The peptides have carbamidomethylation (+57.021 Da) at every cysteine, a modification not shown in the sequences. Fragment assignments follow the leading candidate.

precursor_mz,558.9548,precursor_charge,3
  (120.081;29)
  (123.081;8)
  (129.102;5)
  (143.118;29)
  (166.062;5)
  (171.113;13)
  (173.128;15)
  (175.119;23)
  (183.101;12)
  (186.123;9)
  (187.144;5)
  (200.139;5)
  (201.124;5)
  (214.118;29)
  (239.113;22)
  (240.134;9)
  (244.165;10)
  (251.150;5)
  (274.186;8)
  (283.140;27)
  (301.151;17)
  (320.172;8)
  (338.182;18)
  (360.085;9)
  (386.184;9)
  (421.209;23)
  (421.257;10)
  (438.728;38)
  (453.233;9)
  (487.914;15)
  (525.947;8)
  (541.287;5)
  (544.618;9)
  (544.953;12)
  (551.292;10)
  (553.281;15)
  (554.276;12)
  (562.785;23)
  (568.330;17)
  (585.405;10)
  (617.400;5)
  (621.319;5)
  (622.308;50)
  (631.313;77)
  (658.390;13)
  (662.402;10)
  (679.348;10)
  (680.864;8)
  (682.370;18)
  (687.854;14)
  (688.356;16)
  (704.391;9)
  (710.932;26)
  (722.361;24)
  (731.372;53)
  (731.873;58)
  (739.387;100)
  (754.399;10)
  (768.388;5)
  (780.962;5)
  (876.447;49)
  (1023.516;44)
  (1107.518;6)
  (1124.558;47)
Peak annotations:
175.119	y1 +R
274.186	y2 +V
421.257	y3 +F
568.330	y4 +F
682.370	y5 +N
739.387	y6 +G
876.447	y7 +H
438.728	y7^2+
1023.516	y8 +F
1124.558	y9 +T
562.785	y9^2+
631.313	y10^2+ +H
687.854	y11^2+ +I
731.372	y12^2+ +S
487.914	y12^3+
214.118	b2 +(carb)-GL
301.151	b3 +S
551.292	b5 +IH
1107.518	b10
554.276	b10^2+
722.361	y6-17
622.308	y10-18^2+
679.348	y11-17^2+
283.140	b3-18
186.123	a2
553.281	precursor-17^3+
173.128	internal LS-28
201.124	internal LS
239.113	internal HT
251.150	internal IH
320.172	internal SIH-18
338.182	internal SIH
386.184	internal HTF
120.081	imm. F
688.356	y11^2+ M+1
731.873	y12^2+ M+1
Potential peptides:
  (carb)-GLSIHTFHGNFFVR 99%
Modifications: carbamylation on the N-terminus
Calculated mass: 1673.8427 Da
Cleavages seen: 12 of 13
Protein's organism: Homo sapiens
Measured neutral mass: 1673.843 Da

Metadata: Sample organism: Homo sapiens. Conditions of this sample: run type: fraction series; strain: HEK293; material: cells; fraction: 18. Protease used: trypsin. Frag. method: HCD.